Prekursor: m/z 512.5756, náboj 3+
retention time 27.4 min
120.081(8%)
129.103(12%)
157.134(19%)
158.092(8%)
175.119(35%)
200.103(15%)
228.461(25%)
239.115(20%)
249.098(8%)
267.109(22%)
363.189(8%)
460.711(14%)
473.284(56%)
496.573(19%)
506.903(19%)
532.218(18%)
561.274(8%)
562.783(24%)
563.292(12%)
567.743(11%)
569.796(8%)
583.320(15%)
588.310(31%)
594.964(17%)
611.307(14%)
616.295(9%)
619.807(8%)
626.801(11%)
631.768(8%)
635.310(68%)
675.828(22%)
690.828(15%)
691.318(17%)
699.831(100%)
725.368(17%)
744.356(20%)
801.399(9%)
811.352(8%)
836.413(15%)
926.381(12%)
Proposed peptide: HEMREQHDAQVR 99%
Modifications: none
Formula: C61H98N24O21S
Calculated mass: 1534.7059 Da
Neutral mass: 1534.705 Da
Peak identities: 175.119 -> y1 | 473.284 -> y4 | 588.310 -> y5 | 725.368 -> y6 | 363.189 -> y6²⁺ | 635.310 -> y10²⁺ | 699.831 -> y11²⁺ | 267.109 -> b2 | 811.352 -> b6 | 532.218 -> b8²⁺ | 567.743 -> b9²⁺ | 631.768 -> b10²⁺ | 158.092 -> y1-NH3 | 561.274 -> y9-NH3²⁺ | 626.801 -> y10-NH3²⁺ | 690.828 -> y11-H2O²⁺ | 691.318 -> y11-NH3²⁺ | 249.098 -> b2-H2O | 239.115 -> a2 | 506.903 -> prec-NH3³⁺ | 200.103 -> int. AQ

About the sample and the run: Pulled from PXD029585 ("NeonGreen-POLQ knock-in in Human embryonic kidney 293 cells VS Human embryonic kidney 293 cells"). Organism of origin: Homo sapiens. The sample: strain: HEK-293T; material: nuclear extract; extract: mNeonGreen-Trap immunoprecipitation. Proteins were subjected to digestion with trypsin. Acquired on Orbitrap Exploris 480 with HCD.